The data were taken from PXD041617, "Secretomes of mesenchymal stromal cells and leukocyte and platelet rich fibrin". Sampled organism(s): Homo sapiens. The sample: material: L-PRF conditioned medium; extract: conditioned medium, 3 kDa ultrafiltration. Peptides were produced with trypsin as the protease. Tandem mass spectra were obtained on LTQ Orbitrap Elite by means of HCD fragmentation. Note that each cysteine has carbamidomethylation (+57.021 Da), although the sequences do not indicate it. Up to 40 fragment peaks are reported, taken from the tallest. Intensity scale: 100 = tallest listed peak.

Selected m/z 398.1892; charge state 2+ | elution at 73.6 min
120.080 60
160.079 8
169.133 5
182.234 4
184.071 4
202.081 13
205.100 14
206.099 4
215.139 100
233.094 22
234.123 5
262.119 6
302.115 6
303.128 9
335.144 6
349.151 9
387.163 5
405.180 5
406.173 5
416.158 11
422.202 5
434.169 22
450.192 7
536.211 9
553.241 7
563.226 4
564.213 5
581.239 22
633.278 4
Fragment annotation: 215.139 (y(2)); 233.094 (b(2)); 434.169 (b(4)); 581.239 (b(5)); 302.115 (b(3)-18); 416.158 (b(4)-18); 563.226 (b(5)-18); 564.213 (b(5)-17); 205.100 (a(2)); 406.173 (a(4)); 553.241 (a(5)); 184.071 (internal-SN-18); 202.081 (internal-SN); 234.123 (internal-NF-28); 262.119 (internal-NF); 303.128 (internal-TSN); 349.151 (internal-SNF); 120.080 (immonium F)
Candidate: MTSNFPV, 0.75
Measured neutral mass: 794.364 Da